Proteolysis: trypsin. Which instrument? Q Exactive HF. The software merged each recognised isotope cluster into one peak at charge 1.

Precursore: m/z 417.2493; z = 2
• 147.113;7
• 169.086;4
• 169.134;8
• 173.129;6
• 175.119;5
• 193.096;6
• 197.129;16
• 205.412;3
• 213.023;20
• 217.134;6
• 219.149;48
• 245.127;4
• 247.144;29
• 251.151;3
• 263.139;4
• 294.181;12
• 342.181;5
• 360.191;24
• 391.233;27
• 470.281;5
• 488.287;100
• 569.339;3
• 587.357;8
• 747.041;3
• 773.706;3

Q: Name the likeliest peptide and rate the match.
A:
- VFVPPFK, firm

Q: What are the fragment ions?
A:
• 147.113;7 y1
• 169.086;4 n/a
• 169.134;8 internal-VP-CO
• 173.129;6 n/a
• 175.119;5 n/a
• 193.096;6 n/a
• 197.129;16 internal-VP
• 205.412;3 n/a
• 213.023;20 n/a
• 217.134;6 internal-PF-CO
• 219.149;48 a2
• 245.127;4 internal-PF
• 247.144;29 b2
• 251.151;3 n/a
• 263.139;4 n/a
• 294.181;12 y2
• 342.181;5 internal-PPF
• 360.191;24 n/a
• 391.233;27 y3
• 470.281;5 n/a
• 488.287;100 y4
• 569.339;3 n/a
• 587.357;8 y5
• 747.041;3 n/a
• 773.706;3 n/a

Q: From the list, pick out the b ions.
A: b2.

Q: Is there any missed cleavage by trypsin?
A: None.

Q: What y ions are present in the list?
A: y1, y2, y3, y4 and y5.

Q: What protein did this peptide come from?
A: Breast cancer type 2 susceptibility protein (BRCA2, P51587), residues 2405 to 2411.